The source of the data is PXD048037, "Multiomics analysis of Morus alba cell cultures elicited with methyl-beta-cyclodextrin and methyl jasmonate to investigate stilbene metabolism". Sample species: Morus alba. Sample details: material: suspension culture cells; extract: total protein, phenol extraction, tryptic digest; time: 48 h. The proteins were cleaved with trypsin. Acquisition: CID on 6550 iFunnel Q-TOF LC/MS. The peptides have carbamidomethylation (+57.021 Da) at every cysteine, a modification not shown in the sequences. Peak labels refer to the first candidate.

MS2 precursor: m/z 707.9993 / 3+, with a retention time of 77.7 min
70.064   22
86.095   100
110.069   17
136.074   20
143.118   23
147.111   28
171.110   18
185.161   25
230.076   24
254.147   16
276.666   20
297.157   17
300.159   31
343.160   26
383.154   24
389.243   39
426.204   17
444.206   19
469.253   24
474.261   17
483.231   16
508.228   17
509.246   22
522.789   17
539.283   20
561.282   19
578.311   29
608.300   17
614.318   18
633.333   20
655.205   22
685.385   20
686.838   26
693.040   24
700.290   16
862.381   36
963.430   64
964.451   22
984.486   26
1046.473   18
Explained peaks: {"147.111": "y1", "389.243": "y3", "561.282": "y5", "862.381": "y8", "963.430": "y9", "230.076": "b2", "343.160": "b3", "444.206": "b4", "1046.473": "b9", "614.318": "y6-18", "426.204": "b4-18", "539.283": "b5-18", "86.095": "imm. L/I"}
Peptide: DNLTLWTSDITDDAGDEIK
Confidence: confident
Also possible: none
Mods: none
Explained intensity: 43%
From protein: 14-3-3 protein 4 (L484_008661, W9RXJ7)
Precursor neutral mass: 2120.976 Da